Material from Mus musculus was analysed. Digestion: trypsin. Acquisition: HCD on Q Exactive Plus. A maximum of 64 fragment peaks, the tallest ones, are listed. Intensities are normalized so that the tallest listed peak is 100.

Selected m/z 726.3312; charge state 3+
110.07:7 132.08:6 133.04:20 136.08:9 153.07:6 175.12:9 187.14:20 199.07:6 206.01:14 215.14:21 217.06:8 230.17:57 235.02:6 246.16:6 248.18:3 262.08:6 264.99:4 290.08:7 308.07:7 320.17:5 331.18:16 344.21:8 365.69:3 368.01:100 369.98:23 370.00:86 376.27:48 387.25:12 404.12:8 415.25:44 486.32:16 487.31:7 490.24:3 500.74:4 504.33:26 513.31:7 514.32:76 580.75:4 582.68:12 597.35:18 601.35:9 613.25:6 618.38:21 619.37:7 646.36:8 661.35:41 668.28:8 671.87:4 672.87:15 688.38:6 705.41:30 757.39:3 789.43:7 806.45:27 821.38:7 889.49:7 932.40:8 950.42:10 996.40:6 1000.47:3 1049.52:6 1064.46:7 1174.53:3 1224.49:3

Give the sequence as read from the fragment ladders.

Taking the precursor at m/z 726.3312 with its charge of 3+, we get a neutral mass of 2175.972 Da.

The y ions, taken from the C-terminus, build up from water plus a proton (19.018):
y1 376.27: +357.25 = K(+229.16)
y2 504.33: +128.06 = Q
y3 618.38: +114.05 = N
y4 705.41: +87.03 = S
y5 806.45: +101.04 = T
From: last y ion; to: whole peptide (MH+); difference: 1370.53 = an unresolved gap

b ions read from the N-terminal end; the starting point is a proton (1.007):
b ion 344.21: +343.20 = a gap consistent with N, or G + G, after taking off the terminal +229.16
b ion 415.25: +71.04 = A
b ion 514.32: +99.07 = V
b ion 661.35: +147.03 = M(+15.99)
b ion 821.38: +160.03 = C(+57.02)
b ion 950.42: +129.04 = E
b ion 1064.46: +114.04 = N
b ion 1224.49: +160.03 = C(+57.02)

Between the cleavages of b 1224.49 and y 806.45, by the precursor mass: 147.05 = M(+15.99)

Reading, N- to C-terminus: [gap 343.20]AVM[+15.9949]C[+57.0215]ENC[+57.0215]M[+15.9949]TSNQK[+229.1629] (unresolved stretches are given as masses).

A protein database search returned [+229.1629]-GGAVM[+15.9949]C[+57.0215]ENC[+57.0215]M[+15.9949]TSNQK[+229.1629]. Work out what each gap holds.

[+229.1629]-GG accounts for the 343.20 gap (calc. 343.206).
Total: 2175.979 Da calculated, 2175.972 Da from the precursor.

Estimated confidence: 0.99
Annotated peaks:
* 133.04 = immonium C(cam)
* 230.17 = intact tag
* 344.21 = b2
* 376.27 = y1
* 387.25 = a3
* 404.12 = int(C[+57.0215]EN)
* 415.25 = b3
* 486.32 = y2-H2O
* 487.31 = y2-NH3
* 504.33 = y2
* 514.32 = b4
* 597.35 = b5-CH4SO
* 601.35 = y3-NH3
* 618.38 = y3
* 661.35 = b5
* 688.38 = y4-NH3
* 705.41 = y4
* 757.39 = b6-CH4SO
* 789.43 = y5-NH3
* 806.45 = y5
* 821.38 = b6
* 889.49 = y6-CH4SO
* 950.42 = b7
* 1000.47 = b8-CH4SO
* 1049.52 = y7-CH4SO
* 1064.46 = b8
* 1224.49 = b9